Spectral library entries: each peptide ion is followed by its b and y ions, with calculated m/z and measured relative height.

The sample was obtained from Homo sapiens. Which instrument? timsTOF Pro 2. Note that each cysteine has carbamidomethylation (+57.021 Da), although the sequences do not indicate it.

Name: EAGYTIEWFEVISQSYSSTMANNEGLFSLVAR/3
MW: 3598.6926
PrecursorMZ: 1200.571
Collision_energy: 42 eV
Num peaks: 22
246.156 86 y2
345.224 49 y3
458.309 33 y4
522.219 37 b5
545.341 11 y5
610.325 21 y11^2
635.304 71 b6
692.409 43 y6
764.346 65 b7
805.493 50 y7
862.515 47 y8
950.425 100 b8
991.557 10 y9
1081.513 9 y20^2
1187.589 84 y22^2
1219.643 36 y11
1226.536 9 b10
1290.680 49 y12
1325.605 10 b11
1438.689 54 b12
1525.721 27 b13
1696.832 42 y16

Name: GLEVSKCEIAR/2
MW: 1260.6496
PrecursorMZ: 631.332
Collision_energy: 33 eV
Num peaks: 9
300.155 43 b3
359.240 50 y3
399.224 23 b4
614.351 32 b6
648.313 100 y5
776.408 9 y6
863.440 78 y7
962.509 98 y8
1091.551 11 y9

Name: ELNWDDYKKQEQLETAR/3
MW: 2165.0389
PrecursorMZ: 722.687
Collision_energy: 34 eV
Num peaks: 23
246.156 28 y2
347.204 41 y3
357.177 59 b3
423.719 42 y7^2
476.246 29 y4
551.796 21 y9^2
589.330 46 y5
615.844 23 y10^2
660.815 10 b10^2
697.375 32 y11^2
717.389 29 y6
725.336 34 b11^2
754.889 21 y12^2
789.365 8 b12^2
812.402 73 y13^2
845.907 33 b13^2
846.432 26 y7
905.442 100 y14^2
962.463 43 y15^2
974.490 60 y8
1019.005 18 y16^2
1102.585 35 y9
1192.563 8 b9

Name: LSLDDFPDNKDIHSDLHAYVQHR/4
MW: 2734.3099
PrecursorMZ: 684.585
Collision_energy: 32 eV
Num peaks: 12
429.234 23 b4
512.278 11 y8^2
539.305 25 y4
613.307 100 y10^2
681.837 32 y11^2
702.368 35 y5
738.379 61 y12^2
773.405 42 y6
859.940 10 y14^2
1023.001 26 y17^2
1154.049 22 y19^2
1260.574 23 b11

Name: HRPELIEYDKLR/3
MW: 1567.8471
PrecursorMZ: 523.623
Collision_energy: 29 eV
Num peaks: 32
208.653 9 y3^2
260.635 20 b4^2
266.166 10 y4^2
288.203 12 y2
294.167 15 b2
317.177 38 b5^2
347.698 29 y5^2
373.719 15 b6^2
391.220 2 b3
412.219 29 y6^2
416.298 74 y3
438.240 17 b7^2
468.761 7 y7^2
519.772 27 b8^2
520.263 58 b4
525.303 5 y8^2
531.325 67 y4
577.285 10 b9^2
589.824 3 y9^2
633.347 100 b5
638.351 5 y10^2
641.333 3 b10^2
694.388 84 y5
716.401 6 y11^2
746.431 42 b6
823.431 61 y6
875.473 12 b7
936.515 22 y7
1038.537 2 b8
1049.599 5 y8
1153.564 3 b9
1275.694 1 y10